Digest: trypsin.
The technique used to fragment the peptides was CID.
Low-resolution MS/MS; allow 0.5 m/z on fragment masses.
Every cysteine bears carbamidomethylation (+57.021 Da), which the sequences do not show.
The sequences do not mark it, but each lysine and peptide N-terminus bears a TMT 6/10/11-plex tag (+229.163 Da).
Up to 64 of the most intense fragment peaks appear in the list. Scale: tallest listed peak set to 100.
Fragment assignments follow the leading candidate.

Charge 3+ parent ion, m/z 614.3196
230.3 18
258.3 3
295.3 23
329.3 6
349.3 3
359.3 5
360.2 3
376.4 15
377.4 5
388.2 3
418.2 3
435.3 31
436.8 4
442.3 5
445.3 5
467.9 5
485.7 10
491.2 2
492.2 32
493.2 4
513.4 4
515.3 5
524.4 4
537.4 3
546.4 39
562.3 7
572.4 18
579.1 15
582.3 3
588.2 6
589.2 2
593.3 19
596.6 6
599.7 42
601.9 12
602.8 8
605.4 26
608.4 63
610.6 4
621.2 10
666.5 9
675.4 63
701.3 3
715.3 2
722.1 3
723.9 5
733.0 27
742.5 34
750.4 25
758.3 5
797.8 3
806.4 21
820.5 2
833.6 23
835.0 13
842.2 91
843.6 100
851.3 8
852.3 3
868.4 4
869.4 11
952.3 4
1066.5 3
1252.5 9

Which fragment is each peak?
295.3 is y3(2+); 349.3 is a1; 359.3 is y1-NH3; 376.4 is y1; 388.2 is y5(2+); 445.3 is y6(2+); 467.9 is b6-H2O(2+); 492.2 is b2; 493.2 is b2+i; 515.3 is y2-NH3; 546.4 is y8(2+); 562.3 is b8(2+); 572.4 is y3-NH3; 593.3 is a3; 601.9 is y9-H2O(2+); 608.4 is parent-H2O(3+); 621.2 is b3; 666.5 is y10-H2O(2+); 675.4 is y10(2+); 733.0 is y11(2+); 750.4 is b4; 851.3 is b5; 852.3 is b5+i; 952.3 is b6; 1066.5 is b7; 1252.5 is b9

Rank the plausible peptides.
FDEETTNGEGRK - confident, 99%

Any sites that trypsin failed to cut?
1 in total, after R11.

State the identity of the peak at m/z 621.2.
Ion: b3. m/z: 621.2. Corresponds to the first 3 residues (FDE), charge 1+.

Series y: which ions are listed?
y1, y3, y5, y6, y8, y10 and y11.

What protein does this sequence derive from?
Tropomodulin-2 (Tmod2, Q9JKK7), residues 149 to 160.